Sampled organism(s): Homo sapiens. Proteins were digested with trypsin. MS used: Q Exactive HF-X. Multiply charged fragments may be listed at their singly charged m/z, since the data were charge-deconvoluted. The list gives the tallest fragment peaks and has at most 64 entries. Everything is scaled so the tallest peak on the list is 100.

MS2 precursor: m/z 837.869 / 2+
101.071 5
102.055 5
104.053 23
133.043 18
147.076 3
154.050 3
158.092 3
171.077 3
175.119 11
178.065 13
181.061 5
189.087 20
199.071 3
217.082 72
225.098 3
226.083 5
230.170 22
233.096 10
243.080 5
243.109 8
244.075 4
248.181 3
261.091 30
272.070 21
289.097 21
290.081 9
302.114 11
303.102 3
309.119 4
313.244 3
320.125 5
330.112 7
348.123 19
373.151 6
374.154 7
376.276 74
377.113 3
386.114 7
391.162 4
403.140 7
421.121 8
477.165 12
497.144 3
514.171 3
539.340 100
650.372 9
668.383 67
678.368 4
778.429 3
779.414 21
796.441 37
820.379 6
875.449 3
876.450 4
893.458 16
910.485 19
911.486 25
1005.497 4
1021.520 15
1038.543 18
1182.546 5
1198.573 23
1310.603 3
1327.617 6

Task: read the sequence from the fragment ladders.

The uncharged mass of the precursor at m/z 837.869 (2+) is 1673.723 Da.

y series, reading in from the C-terminus, initial value water plus a proton (19.018):
y1 376.276: +357.258 = K(+229.16)
y2 539.340: +163.064 = Y
y3 668.383: +129.043 = E
y4 796.441: +128.058 = Q
y5 910.485: +114.044 = N
y6 1038.543: +128.058 = Q
y7 1198.573: +160.030 = C(+57.02)
y8 1327.617: +129.044 = E
What is left from the last y ion to MH+: 347.11 = an unread stretch

Reading from the N-terminal end, the b series starts at a proton (1.007):
b2 217.082: +216.075 = possibly D + T, or E + S (order not shown)
b3 348.123: +131.041 = M
b4 477.165: +129.042 = E

Partial sequence: [216.075]MEC[Carbamidomethyl]QNQEYK[TMT6plex].

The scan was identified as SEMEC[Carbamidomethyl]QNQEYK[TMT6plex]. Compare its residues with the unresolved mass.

216.075 = SE (calculated 216.075)
Its calculated mass is 1673.723 Da, and the precursor gives 1673.723.

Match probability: 99%
Peak annotations:
ion	m/z
imm. Q	101.071
imm. E	102.055
imm. M	104.053
imm. C(cam)	133.043
a2	189.087
b2-H2O	199.071
b2	217.082
tag ion	230.170
internal EM-CO	233.096
internal EM-H2O	243.080
internal QN	243.109
internal EM	261.091
internal EC[Carbamidomethyl]-H2O	272.070
internal C[Carbamidomethyl]Q	289.097
internal EC[Carbamidomethyl]	290.081
a3	320.125
b3-H2O	330.112
b3	348.123
y1	376.276
internal C[Carbamidomethyl]QN	403.140
internal MEC[Carbamidomethyl]	421.121
b4	477.165
y2	539.340
y3-H2O	650.372
y3	668.383
y4-H2O	778.429
y4-NH3	779.414
y4	796.441
y5-NH3	893.458
y5	910.485
y6-NH3	1021.520
y6	1038.543
y7	1198.573
y8	1327.617